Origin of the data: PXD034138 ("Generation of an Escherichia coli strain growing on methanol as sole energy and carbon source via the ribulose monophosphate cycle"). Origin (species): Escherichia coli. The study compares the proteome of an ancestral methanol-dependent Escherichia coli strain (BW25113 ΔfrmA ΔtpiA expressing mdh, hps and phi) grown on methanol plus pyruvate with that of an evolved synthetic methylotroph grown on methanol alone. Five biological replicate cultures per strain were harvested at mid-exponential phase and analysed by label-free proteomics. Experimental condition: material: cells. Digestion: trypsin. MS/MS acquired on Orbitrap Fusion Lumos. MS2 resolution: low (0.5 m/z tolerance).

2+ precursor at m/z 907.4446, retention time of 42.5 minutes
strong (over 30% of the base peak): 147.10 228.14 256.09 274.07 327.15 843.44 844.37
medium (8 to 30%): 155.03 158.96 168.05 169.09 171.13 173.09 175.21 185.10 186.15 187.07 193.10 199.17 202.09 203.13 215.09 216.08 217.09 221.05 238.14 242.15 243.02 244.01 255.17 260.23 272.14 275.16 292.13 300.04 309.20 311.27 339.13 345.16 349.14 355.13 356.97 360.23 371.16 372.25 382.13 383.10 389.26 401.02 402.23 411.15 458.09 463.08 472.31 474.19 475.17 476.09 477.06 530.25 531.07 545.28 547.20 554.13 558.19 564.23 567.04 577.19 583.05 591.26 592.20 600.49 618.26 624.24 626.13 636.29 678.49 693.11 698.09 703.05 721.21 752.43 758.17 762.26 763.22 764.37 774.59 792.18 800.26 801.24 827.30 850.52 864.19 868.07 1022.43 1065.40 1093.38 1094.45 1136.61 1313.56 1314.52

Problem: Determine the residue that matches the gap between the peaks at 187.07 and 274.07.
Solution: The separation is 87.00, consistent with serine (S) at residue mass 87.03.

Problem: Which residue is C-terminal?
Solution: Lysine (K)

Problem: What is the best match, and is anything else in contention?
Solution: EGSVKGYAGDTATTSEIK
Conf.: 99%

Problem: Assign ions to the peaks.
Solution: 147.10 [y1] | 260.23 [y2] | 389.26 [y3] | 577.19 [y5] | 678.49 [y6] | 850.52 [y8] | 1022.43 [y10] | 1093.38 [y11] | 1313.56 [y13] | 187.07 [b2] | 274.07 [b3] | 558.19 [b6] | 1065.40 [b11] | 242.15 [y2-H2O] | 371.16 [y3-H2O] | 169.09 [b2-H2O] | 256.09 [b3-H2O] | 355.13 [b4-H2O] | 158.96 [a2] | 345.16 [a4] | 530.25 [a6] | 764.37 [a8] | 1314.52 [y13 M+1]